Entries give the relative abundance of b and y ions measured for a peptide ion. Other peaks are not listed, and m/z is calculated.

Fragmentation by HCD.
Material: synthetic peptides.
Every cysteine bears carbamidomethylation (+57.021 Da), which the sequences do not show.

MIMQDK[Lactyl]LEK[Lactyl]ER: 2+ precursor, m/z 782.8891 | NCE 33
> 1061.55 100 y7;
> 1320.65 93 y9;
> 1189.61 63 y8;
> 245.13 59 b2;
> 946.52 59 y6;
> 633.32 49 y4;
> 746.40 47 y5;
> 175.12 35 y1;
> 504.28 33 y3;
> 304.16 15 y2;
> 1433.73 6 y10;
> 660.83 6 y9²⁺;
> 531.28 5 y7²⁺;
> 376.17 5 b3;
> 595.31 3 y8²⁺;
> 619.26 2 b5;
> 504.23 1 b4

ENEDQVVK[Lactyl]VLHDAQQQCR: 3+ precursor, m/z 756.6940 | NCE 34
> 244.09 100 b2;
> 175.12 46 y1;
> 373.14 32 b3;
> 616.22 9 b5;
> 488.16 8 b4;
> 777.40 7 y12²⁺

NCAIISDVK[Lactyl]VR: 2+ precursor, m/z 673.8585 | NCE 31
> 175.12 100 y1;
> 888.51 86 y7;
> 775.43 54 y6;
> 1001.60 37 y8;
> 1072.64 35 y9;
> 573.37 24 y4;
> 688.40 10 y5;
> 274.19 3 y2;
> 474.30 3 y3;
> 659.32 2 b6;
> 774.35 1 b7;
> 873.41 1 b8;
> 459.20 1 b4;
> 1073.53 1 b9;
> 616.84 1 y10²⁺

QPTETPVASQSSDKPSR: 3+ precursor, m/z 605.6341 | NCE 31
> 629.82 100 y12²⁺;
> 175.12 46 y1;
> 359.20 38 y3;
> 776.39 35 y7;
> 487.30 35 y4;
> 1062.52 34 y10;
> 531.76 32 y10²⁺;
> 680.35 27 y13²⁺;
> 244.15 26 y4²⁺;
> 991.48 20 y9;
> 904.45 20 y8;
> 496.24 14 y9²⁺;
> 388.70 14 y7²⁺;
> 226.12 14 b2;
> 795.39 13 y15²⁺;
> 689.36 13 y6;
> 581.30 11 y11²⁺;
> 744.87 9 y14²⁺;
> 602.33 8 y5;
> 452.73 5 y8²⁺;
> 843.92 3 y16²⁺;
> 1161.59 3 y11;
> 753.38 2 b7;
> 456.21 2 b4;
> 1258.64 2 y12;
> 301.67 2 y5²⁺;
> 1359.69 1 y13;
> 820.89 1 b16²⁺

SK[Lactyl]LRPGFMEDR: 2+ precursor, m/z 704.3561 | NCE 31
> 175.12 100 y1;
> 290.15 54 y2;
> 851.37 37 y7;
> 288.16 36 b2;
> 1233.59 33 b10;
> 1118.57 32 b9;
> 557.34 23 b4;
> 401.24 14 b3;
> 560.78 7 y9²⁺;
> 426.19 4 y7²⁺;
> 754.32 4 y6;
> 989.52 4 b8;
> 504.24 4 y8²⁺;
> 858.48 3 b7;
> 711.41 2 b6;
> 697.30 2 y5;
> 429.75 1 b7²⁺;
> 660.84 1 y10²⁺;
> 419.19 1 y3;
> 617.30 1 b10²⁺;
> 550.23 1 y4;
> 1120.56 1 y9

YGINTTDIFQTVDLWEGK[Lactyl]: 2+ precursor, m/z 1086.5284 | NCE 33
> 1294.63 100 y10;
> 819.39 91 y6;
> 1019.50 75 y8;
> 549.27 73 b5;
> 221.09 65 b2;
> 1147.56 58 y9;
> 918.46 54 y7;
> 334.18 43 b3;
> 448.22 31 b4;
> 878.43 23 b8;
> 1407.72 22 y11;
> 650.31 18 b6

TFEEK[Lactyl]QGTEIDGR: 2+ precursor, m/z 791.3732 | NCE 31
> 747.36 100 y7;
> 232.14 98 y2;
> 249.12 68 b2;
> 175.12 59 y1;
> 1075.54 51 y9;
> 875.42 46 y8;
> 347.17 42 y3;
> 460.25 35 y4;
> 1333.62 28 y11;
> 538.27 26 y9²⁺;
> 589.29 22 y5;
> 378.17 20 b3;
> 1235.58 16 b10;
> 690.34 14 y6;
> 835.38 12 b6;
> 707.32 11 b5;
> 561.75 6 b9²⁺;
> 1204.58 3 y10;
> 507.21 3 b4;
> 667.32 3 y11²⁺;
> 602.79 2 y10²⁺

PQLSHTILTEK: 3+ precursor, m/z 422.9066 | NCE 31
> 147.11 100 y1;
> 603.37 43 y5;
> 490.29 28 y4;
> 226.12 21 b2;
> 377.20 17 y3;
> 332.67 14 b6²⁺;
> 704.42 13 y6;
> 521.30 12 y9²⁺;
> 282.15 12 b5²⁺;
> 276.16 10 y2;
> 389.22 8 b7²⁺;
> 421.24 7 y7²⁺;
> 426.23 7 b4;
> 339.20 7 b3;
> 841.48 5 y7;
> 664.34 5 b6;
> 585.33 4 y10²⁺;
> 302.19 4 y5²⁺;
> 563.29 4 b5;
> 928.51 4 y8;
> 777.43 4 b7;
> 464.76 3 y8²⁺;
> 445.76 2 b8²⁺;
> 352.71 2 y6²⁺;
> 890.51 1 b8;
> 560.80 1 b10²⁺;
> 1041.59 1 y9

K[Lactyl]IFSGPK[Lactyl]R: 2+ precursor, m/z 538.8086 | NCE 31
> 763.41 100 y6;
> 616.34 27 y5;
> 314.21 23 b2;
> 529.31 15 y4;
> 175.12 15 y1;
> 876.49 13 y7;
> 472.29 4 y3;
> 382.21 4 y6²⁺;
> 461.28 4 b3;
> 548.31 2 b4;
> 303.17 1 b5²⁺;
> 902.50 1 b7;
> 375.24 1 y2;
> 605.33 1 b5;
> 308.67 1 y5²⁺;
> 702.38 1 b6

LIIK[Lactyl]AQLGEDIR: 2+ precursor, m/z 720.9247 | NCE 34
> 901.47 100 y8;
> 1101.59 63 y9;
> 288.20 59 y2;
> 227.18 49 b2;
> 1214.67 48 y10;
> 830.44 31 y7;
> 589.29 29 y5;
> 702.38 22 y6;
> 175.12 14 y1;
> 403.23 6 y3;
> 540.38 5 b4;
> 340.26 4 b3;
> 551.30 3 y9²⁺;
> 532.27 3 y4;
> 739.47 2 b6;
> 607.84 2 y10²⁺;
> 455.29 2 b8²⁺;
> 1327.76 1 y11;
> 611.41 1 b5